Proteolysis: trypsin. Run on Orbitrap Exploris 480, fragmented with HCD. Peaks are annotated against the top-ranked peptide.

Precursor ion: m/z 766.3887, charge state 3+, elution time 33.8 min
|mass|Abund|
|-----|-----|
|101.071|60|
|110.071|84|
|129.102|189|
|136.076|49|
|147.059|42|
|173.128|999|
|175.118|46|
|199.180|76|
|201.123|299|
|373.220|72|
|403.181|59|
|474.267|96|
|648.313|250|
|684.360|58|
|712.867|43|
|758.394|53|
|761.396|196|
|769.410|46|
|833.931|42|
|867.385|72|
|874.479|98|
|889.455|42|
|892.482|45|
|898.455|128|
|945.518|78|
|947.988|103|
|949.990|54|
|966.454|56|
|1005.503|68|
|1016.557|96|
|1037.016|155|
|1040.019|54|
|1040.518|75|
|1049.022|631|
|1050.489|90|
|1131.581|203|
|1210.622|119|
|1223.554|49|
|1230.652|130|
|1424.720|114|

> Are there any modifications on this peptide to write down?
Yes, the peptide has propionamide on C17.

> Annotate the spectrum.
110.07: imm. H | 173.13: a2 | 175.12: y1 | 201.12: b2 | 373.22: y3 | 403.18: b4 | 474.27: y4 | 648.31: y5 | 684.36: y12++ | 712.87: y13++ | 761.40: y6 | 769.41: y14++ | 833.93: y15++ | 874.48: y7 | 889.46: y16-H2O++ | 898.46: y16++ | 945.52: y8 | 947.99: y17++ | 1005.50: y18++ | 1016.56: y9 | 1040.02: y19-H2O++ | 1040.52: y19-H2O++ iso1 | 1049.02: y19++ | 1131.58: y10 | 1230.65: y11 | 1424.72: y13

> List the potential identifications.
TVSDVEELGHVDAALLC[Propionamide]TPTR
Confidence in the match: good

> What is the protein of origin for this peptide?
Meso-diaminopimelate D-dehydrogenase (Amuc_0581, B2UPE1), residues 45 to 65.

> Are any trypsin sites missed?
No site was missed.

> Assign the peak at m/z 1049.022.
Assignment for m/z 1049.022: y19++, i.e. the last 19 residues (SDVEELGHVDAALLCTPTR), charge 2+.

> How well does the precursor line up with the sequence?
Compared with the calculated m/z (766.3862), the error amounts to +3.2 ppm.